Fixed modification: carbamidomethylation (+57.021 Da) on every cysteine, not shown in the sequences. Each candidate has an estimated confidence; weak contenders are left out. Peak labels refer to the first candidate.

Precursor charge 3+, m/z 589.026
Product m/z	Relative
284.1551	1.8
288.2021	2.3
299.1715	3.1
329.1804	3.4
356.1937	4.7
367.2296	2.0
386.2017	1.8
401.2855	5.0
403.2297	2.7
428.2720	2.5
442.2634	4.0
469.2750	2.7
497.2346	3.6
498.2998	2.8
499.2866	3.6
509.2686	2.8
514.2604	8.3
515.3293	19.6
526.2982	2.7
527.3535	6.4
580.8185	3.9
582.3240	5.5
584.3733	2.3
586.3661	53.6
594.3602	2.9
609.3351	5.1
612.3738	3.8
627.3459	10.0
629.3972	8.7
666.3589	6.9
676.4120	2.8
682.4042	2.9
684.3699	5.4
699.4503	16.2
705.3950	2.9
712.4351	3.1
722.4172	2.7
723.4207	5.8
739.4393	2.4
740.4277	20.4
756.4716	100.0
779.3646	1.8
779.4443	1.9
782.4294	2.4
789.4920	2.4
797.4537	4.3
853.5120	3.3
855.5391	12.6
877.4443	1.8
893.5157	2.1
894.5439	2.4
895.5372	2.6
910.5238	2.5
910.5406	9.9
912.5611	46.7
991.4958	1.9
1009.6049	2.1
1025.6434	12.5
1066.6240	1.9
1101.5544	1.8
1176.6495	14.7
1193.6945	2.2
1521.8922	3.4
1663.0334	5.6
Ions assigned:
288.2021 → y2 +LR
401.2855 → y3 +L
515.3293 → y4 +N
586.3661 → y5 +A
699.4503 → y6 +L
756.4716 → y7 +G
855.5391 → y8 +V
428.2720 → y8++
912.5611 → y9 +G
1025.6434 → y10 +L
442.2634 → b5
612.3738 → b7 +LG
740.4277 → b8 +Q
853.5120 → b9 +L
910.5406 → b10 +G
1009.6049 → b11 +V
1066.6240 → b12 +G
498.2998 → y4-NH3
739.4393 → y7-NH3
895.5372 → y9-NH3
1193.6945 → y12-NH3
682.4042 → y14-NH3++
367.2296 → b4-H2O
594.3602 → b7-H2O
722.4172 → b8-H2O
893.5157 → b10-NH3
584.3733 → a7
712.4351 → a8
299.1715 → int(LGQ)
329.1804 → int(ITGG)
356.1937 → int(GLGQ)
Best hit: LITGGLGQLGVGLANLLR
Match probability: 99%
Chemical formula: C79H141N23O22 | Calculated mass: 1764.0622 Da | Bond coverage: 11 of 17 | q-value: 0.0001 | Organism: Mus musculus | Termini: one end was not made by the enzyme

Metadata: The material is from Mus musculus. Experimental condition: treatment: proximity-dependent biotinylation of Lima1 interactors; extract: anti-biotin antibody enrichment of biotinylated peptides. Enzyme used for proteolysis: trypsin. Mass spectrometer: timsTOF Pro. Fragments with a clear isotope pattern were recalculated as singly charged ions.